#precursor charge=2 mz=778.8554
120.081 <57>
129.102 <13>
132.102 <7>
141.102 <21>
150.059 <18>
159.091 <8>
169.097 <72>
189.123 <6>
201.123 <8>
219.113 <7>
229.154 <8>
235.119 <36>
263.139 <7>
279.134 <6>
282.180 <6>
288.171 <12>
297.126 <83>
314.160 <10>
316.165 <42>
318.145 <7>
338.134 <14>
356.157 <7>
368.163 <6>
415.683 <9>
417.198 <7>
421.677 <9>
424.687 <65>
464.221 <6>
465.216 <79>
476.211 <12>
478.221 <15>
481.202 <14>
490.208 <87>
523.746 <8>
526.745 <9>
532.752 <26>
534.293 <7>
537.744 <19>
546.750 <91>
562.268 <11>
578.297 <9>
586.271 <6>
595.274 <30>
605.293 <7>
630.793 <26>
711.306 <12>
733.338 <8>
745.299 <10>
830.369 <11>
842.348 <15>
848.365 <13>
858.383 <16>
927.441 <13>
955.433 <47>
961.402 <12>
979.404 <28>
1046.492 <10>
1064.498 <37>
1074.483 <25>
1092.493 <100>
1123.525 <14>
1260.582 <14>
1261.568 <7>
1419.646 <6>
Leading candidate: HPPTYHDMLPAFM
Conf.: near certain, 99%
Also possible: none in contention
Chemical formula: C72H101N17O18S2
Calculated mass: 1555.6952 Da
Bond coverage: 9 of 12
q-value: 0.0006
Organism: Homo sapiens
Neutral mass: 1555.696 Da
Order not shown by the fragments: P3-H6
Fragment annotation: y1 (150.059); y2 (297.126); y3 (368.163); y4 (465.216); y5 (578.297); y12 (1419.646); b2 (235.119); b6 (733.338); b7 (848.365); b7²⁺ (424.687); b8 (979.404); b8²⁺ (490.208); b9 (1092.493); b9²⁺ (546.750); b10²⁺ (595.274); b11 (1260.582); b11²⁺ (630.793); b3-H2O (314.160); b7-H2O²⁺ (415.683); b8-H2O (961.402); b8-H2O²⁺ (481.202); b9-H2O (1074.483); b9-H2O²⁺ (537.744); b10-H2O²⁺ (586.271); a9 (1064.498); internal-PA-CO (141.102); internal-PA (169.097); internal-AF (219.113); internal-LPA (282.180); internal-PAF (316.165); internal-PPTYHD (711.306); internal-PTYHDM (745.299); imm(F) (120.081)

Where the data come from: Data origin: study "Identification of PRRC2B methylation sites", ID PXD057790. This sample is of Homo sapiens origin. Sample details: strain: HEK 293T; extract: chymotrypsin digest. Protein cleavage by chymotrypsin. Fragmentation: HCD; instrument: Q Exactive.